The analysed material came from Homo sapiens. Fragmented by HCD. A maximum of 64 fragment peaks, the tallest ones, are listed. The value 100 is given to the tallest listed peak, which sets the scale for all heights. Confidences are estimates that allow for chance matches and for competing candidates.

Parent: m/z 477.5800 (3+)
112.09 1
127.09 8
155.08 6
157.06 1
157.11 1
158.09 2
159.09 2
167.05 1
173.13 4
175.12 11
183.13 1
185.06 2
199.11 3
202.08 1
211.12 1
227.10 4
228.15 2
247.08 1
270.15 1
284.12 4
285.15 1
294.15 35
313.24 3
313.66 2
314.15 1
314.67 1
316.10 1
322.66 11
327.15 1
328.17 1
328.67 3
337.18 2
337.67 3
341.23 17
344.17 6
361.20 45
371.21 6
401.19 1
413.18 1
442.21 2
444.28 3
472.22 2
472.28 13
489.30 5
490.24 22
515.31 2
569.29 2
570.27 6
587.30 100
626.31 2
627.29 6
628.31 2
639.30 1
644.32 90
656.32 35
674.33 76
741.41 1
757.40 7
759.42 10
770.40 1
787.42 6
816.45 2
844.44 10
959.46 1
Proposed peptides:
- RALMDSLGPEWR | high
Molecular formula: C62H99N19O18S; Monoisotopic mass: 1429.7136 Da; Error: +3.2 ppm; Explained intensity: 90%; From protein: Mitochondrial import receptor subunit TOM34 (TOMM34, Q15785); Position in protein: 130-141; Observed mass: 1429.718 Da; Order taken from the database: R1-A2
Annotation: 587.30 b5+, 644.32 y5+, 674.33 b6+, 361.20 y2+, 656.32 b6-H2O+, 294.15 b5++, 490.24 y3+, 341.23 b3+, 322.66 y5++, 175.12 y1+, 759.42 a7+, 844.44 b8+, 127.09 internal GP-CO, 757.40 y6+, 570.27 b5-NH3+, 344.17 y2-NH3+, 627.29 y5-NH3+, 787.42 b7+, 155.08 internal GP, 284.12 internal GPE, 227.10 internal PE, 313.24 a3+, 199.11 internal PE-CO, 337.67 b6++, 328.67 b6-H2O++, 159.09 Imm-W, 158.09 y1-NH3+, 313.66 y5-H2O++, 569.29 b5-H2O+, 816.45 a8+, 626.31 y5-H2O+, 228.15 b2+, 285.15 b5-H2O++, 413.18 internal PEW, 247.08 internal MD, 211.12 b2-NH3+, 157.11 y1-H2O+, 959.46 y8+, 112.09 Imm-R-NH3